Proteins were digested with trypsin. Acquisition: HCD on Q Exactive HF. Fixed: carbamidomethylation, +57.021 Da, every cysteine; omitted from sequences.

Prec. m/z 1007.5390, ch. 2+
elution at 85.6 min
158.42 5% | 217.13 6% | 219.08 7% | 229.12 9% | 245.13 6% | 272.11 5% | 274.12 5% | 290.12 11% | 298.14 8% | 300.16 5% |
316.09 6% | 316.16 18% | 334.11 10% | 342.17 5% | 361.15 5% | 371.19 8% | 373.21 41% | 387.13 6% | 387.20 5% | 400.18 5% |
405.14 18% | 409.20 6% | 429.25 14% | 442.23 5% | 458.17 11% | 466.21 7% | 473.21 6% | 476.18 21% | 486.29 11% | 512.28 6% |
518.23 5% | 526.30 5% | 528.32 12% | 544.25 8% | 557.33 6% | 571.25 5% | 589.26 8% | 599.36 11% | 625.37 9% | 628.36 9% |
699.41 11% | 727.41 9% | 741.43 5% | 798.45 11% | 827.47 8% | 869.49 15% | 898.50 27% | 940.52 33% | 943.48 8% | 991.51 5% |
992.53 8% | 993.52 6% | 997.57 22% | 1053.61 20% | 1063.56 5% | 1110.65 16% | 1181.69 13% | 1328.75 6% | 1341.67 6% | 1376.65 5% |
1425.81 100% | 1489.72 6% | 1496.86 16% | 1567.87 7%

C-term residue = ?
Lysine, K.

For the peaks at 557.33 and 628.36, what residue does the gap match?
Measured gap 71.03 versus residue mass 71.04: a match to alanine (A).

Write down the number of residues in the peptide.
Residues: 20.

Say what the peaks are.
ion	m/z
y3 +PEK	373.21
y4 +L	486.29
y5 +A	557.33
y6 +A	628.36
y7 +A	699.41
y8 +Q	827.47
y9 +A	898.50
y10 +V	997.57
y11 +L	1110.65
y12 +A	1181.69
y13 +F	1328.75
y14 +P	1425.81
y15 +A	1496.86
y16 +A	1567.87
b2 +LD	229.12
b5 +SMA	518.23
b6 +A	589.26
b3-H2O	298.14
b6-H2O	571.25
int. PF-CO	217.13
int. SM	219.08
int. PF	245.13
int. SMA-H2O	272.11
int. MAA	274.12
int. SMA	290.12
int. DSM-H2O	316.09
int. APF	316.16
int. DSM	334.11
int. SMAA	361.15
int. DSMA	405.14
int. PFAL	429.25
int. PFALV	528.32
int. PFALVA	599.36

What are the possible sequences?
LDSMAAPFALVAQAAALPEK 0.99

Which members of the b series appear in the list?
b2, b5 and b6.

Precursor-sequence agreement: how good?
Theory gives m/z 1007.5375; the error is then +1.5 ppm.

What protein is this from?
Uncharacterized protein (PBR_2189, D8DWW1), residues 163 to 182.